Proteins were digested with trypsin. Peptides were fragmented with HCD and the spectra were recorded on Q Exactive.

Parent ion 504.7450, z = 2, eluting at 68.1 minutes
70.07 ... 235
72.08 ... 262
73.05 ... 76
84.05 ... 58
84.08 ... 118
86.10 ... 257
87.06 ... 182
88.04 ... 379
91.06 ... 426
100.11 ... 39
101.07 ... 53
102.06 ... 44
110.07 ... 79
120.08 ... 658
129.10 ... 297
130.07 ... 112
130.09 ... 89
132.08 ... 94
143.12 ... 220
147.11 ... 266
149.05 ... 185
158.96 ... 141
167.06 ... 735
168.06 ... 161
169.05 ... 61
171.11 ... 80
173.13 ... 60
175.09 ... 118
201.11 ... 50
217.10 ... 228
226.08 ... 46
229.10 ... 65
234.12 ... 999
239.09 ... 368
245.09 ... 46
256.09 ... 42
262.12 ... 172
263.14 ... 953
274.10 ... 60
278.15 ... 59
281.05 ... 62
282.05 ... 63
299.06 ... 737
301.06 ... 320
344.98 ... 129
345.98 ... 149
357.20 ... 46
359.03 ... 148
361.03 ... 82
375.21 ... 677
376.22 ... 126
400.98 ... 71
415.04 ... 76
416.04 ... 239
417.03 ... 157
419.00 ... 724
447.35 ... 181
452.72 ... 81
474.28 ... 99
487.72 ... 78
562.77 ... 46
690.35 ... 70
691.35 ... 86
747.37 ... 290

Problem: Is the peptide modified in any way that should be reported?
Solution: No modifications to list.

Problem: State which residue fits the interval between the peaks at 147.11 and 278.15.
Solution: The observed gap, 131.04, agrees with the residue mass of methionine (M), 131.04.

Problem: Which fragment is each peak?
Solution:
147.11,y1 +K
278.15,y2 +M
375.21,y3 +P
474.28,y4 +V
690.35,y6 +SE
747.37,y7 +G
262.12,b2 +NF
129.10,y1-18
130.09,y1-17
357.20,y3-18
245.09,b2-17
87.06,a1
234.12,a2
256.09,internal-GSE-18
274.10,internal-GSE
70.07,P immonium
72.08,V immonium
84.05,E-18 immonium
84.08,K-17 immonium
102.06,E immonium
120.08,F immonium

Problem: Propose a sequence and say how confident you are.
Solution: NFGSEVPMK (0.99)

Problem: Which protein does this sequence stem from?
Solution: NADPH-dependent aldehyde reductase 1, chloroplastic (ChlADR1, Q9FZ42), residues 241 to 249 (other genes whose proteins hold it: 2).

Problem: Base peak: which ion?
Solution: m/z 234.12 corresponds to a2, i.e. the first 2 residues (NF), charge 1+, minus CO.